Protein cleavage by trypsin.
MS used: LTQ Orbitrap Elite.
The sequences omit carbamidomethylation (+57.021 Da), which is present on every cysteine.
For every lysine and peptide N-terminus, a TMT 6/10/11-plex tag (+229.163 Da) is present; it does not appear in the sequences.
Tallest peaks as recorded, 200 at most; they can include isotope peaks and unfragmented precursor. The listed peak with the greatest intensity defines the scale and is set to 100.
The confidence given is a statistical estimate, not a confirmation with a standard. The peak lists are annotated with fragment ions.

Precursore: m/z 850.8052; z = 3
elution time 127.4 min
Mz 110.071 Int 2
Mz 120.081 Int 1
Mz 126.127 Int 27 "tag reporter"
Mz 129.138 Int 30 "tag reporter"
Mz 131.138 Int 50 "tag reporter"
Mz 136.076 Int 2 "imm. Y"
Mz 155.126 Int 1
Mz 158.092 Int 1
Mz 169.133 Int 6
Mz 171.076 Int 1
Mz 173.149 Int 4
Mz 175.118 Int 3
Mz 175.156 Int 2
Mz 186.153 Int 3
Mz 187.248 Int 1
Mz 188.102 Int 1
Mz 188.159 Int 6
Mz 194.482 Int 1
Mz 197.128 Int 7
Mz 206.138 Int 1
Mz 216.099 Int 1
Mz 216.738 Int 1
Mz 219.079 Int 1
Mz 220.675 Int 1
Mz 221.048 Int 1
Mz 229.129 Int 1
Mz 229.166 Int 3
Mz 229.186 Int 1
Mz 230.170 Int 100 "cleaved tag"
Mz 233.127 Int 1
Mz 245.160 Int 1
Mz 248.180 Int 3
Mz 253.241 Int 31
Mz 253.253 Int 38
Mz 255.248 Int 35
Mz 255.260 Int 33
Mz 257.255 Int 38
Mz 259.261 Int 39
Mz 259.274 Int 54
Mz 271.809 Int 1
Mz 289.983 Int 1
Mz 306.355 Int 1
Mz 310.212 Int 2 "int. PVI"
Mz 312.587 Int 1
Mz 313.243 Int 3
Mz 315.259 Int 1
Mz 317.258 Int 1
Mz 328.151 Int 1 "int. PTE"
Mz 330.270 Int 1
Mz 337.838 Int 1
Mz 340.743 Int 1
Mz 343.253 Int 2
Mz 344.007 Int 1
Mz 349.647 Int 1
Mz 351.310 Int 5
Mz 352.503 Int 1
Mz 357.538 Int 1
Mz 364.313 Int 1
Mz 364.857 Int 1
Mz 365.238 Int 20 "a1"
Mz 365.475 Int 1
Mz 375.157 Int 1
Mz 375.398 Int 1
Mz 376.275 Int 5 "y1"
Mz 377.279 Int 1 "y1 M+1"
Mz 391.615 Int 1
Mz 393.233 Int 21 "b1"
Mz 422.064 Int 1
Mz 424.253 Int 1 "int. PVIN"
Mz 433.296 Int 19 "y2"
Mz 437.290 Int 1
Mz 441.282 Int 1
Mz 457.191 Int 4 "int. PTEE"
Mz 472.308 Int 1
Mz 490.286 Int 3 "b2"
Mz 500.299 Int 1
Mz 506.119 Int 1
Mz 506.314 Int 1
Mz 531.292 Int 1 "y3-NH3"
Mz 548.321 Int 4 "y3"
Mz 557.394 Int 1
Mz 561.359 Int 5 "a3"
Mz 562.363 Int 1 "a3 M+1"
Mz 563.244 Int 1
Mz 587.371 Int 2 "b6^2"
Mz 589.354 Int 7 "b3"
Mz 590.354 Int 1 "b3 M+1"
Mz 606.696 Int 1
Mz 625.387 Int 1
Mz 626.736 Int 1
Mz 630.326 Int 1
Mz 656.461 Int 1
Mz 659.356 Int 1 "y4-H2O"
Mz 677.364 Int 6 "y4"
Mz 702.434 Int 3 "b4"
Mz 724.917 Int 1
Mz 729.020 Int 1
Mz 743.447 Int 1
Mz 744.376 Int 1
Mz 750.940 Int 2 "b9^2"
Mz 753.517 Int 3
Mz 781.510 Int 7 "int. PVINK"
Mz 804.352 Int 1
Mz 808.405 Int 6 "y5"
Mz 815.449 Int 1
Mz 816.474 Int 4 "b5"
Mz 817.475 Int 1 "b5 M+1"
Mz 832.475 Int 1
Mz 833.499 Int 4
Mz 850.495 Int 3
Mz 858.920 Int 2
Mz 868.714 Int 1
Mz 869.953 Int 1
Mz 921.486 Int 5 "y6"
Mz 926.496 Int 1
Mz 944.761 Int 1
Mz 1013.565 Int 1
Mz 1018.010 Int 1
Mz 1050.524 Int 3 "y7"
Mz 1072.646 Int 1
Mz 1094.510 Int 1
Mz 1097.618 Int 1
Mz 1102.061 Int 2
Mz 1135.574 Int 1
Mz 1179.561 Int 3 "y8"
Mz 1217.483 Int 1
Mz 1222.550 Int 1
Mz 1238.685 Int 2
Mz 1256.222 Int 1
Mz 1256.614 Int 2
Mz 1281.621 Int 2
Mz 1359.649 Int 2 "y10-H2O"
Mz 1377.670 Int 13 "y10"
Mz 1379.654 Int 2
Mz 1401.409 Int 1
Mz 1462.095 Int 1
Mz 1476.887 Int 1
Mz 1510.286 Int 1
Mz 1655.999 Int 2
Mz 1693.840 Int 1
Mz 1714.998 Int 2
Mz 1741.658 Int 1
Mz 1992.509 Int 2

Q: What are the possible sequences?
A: YPVINKPTEELMEDGK
How sure: firm, 99%

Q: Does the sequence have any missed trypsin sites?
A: None.

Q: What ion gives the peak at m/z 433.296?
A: Assignment for m/z 433.296: y2, i.e. the last 2 residues (GK), charge 1+.

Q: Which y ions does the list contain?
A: y1, y2, y3, y4, y5, y6, y7, y8 and y10.

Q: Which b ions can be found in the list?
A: b1, b2, b3, b4, b5, b6 and b9.